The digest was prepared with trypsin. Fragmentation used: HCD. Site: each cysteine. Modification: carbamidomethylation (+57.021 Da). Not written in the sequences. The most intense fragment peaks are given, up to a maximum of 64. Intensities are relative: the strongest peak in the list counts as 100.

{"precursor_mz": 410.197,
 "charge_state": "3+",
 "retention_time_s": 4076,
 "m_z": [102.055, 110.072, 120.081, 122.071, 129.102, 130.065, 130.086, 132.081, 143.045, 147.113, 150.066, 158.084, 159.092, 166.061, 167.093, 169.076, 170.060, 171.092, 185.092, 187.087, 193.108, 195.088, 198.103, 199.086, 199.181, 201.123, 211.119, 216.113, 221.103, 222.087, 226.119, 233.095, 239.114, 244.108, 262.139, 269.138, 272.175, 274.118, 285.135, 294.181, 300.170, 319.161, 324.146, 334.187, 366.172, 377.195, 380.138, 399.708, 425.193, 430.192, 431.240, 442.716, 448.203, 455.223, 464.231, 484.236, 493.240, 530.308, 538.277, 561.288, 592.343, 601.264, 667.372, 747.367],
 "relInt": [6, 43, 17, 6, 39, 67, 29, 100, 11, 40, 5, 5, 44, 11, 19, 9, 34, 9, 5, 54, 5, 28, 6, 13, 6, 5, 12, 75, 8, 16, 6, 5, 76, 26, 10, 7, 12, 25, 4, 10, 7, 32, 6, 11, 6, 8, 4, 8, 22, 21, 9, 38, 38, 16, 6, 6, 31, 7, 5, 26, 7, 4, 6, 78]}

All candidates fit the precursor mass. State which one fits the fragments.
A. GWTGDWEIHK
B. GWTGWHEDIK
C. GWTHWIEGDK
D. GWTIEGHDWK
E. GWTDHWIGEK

C, sequence GWTHWIEGDK. b and y ions with a match: 4 for A, 4 for B, 9 for C, 4 for D and 5 for E.

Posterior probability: 0.99
Labelled peaks: 102.06 (imm(E)) | 110.07 (imm(H)) | 129.10 (y1-H2O) | 130.09 (y1-NH3) | 147.11 (y1) | 159.09 (imm(W)) | 211.12 (int(TH-CO)) | 216.11 (a2) | 221.10 (int(TH-H2O)) | 239.11 (int(TH)) | 244.11 (b2) | 262.14 (y2) | 272.18 (int(WI-CO)) | 300.17 (int(WI)) | 319.16 (y3) | 324.15 (int(HW)) | 425.19 (int(WTH)) | 430.19 (y4-H2O) | 442.72 (y7++) | 448.20 (y4) | 484.24 (y8-H2O++) | 493.24 (y8++) | 538.28 (int(THWI)) | 561.29 (y5) | 747.37 (y6)